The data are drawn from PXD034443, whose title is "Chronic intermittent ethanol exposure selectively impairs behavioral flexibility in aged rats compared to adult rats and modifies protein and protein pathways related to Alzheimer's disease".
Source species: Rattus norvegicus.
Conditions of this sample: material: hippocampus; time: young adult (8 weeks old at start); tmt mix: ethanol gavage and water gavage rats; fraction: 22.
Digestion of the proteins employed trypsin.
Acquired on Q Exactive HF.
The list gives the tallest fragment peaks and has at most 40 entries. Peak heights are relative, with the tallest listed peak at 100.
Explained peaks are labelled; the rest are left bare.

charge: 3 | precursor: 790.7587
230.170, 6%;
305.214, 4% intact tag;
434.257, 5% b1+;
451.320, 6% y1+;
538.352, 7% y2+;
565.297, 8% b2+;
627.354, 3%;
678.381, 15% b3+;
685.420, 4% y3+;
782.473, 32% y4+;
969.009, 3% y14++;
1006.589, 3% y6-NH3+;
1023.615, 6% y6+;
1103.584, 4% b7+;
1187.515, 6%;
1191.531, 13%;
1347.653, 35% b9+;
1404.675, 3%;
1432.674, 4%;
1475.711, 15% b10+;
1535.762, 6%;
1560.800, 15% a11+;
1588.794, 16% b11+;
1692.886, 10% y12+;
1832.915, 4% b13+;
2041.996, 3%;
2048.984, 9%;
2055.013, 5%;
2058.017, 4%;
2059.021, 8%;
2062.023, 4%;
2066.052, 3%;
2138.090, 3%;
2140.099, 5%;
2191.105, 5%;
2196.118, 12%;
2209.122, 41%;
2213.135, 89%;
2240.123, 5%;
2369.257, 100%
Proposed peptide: (+304.21)-EMIPGRDEDQLPFSK(+304.21)
Estimated confidence: firm
Modifications: a TMTpro tag on the N-terminus and a TMTpro tag on K15
Molecular formula: C92[13C]14H170N22[15N]4O32S
Theoretical neutral mass: 2369.2546 Da
Mass error: -0.2 ppm
Explained intensity: 36%
Bonds covered: 10 of 14
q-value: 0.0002